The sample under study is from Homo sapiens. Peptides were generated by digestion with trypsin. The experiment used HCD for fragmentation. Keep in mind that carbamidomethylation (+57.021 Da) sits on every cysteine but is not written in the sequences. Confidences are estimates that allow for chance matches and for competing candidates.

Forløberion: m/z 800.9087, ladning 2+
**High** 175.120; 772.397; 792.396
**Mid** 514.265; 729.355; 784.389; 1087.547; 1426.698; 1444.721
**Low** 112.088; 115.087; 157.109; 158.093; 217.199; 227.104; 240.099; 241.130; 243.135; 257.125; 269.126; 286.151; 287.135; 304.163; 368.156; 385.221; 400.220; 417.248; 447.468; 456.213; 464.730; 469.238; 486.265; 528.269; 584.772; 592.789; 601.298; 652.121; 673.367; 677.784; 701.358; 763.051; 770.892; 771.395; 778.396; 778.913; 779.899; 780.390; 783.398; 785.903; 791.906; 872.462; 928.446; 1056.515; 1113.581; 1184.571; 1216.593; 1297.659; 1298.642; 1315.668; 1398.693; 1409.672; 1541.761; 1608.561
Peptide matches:
1) REVESQAQQQLER [very high]
PTMs: none | Chemical formula: C64H109N23O25 | Error: +4.0 ppm | Share of listed intensity explained: 72% | Organism: Homo sapiens | Observed mass: 1599.803 Da
Fragment matches:
- 112.088: imm. R-17
- 157.109: y1-18
- 158.093: y1-17
- 175.120: y1
- 243.135: internal-LE
- 257.125: internal-QQ
- 269.126: b2-17
- 286.151: b2
- 287.135: y2-17
- 304.163: y2
- 385.221: b3
- 400.220: y3-17
- 417.248: y3
- 456.213: b8-17^2+
- 464.730: b8^2+
- 514.265: b4
- 592.789: b10^2+
- 601.298: b5
- 673.367: y5
- 701.358: a6
- 729.355: b6
- 791.906: precursor-18^2+
- 792.396: precursor-17^2+
- 872.462: y7
- 928.446: b8
- 1056.515: b9
- 1087.547: y9
- 1184.571: b10
- 1216.593: y10
- 1297.659: b11
- 1298.642: y11-17
- 1315.668: y11
- 1409.672: b12-17
- 1426.698: b12
- 1444.721: y12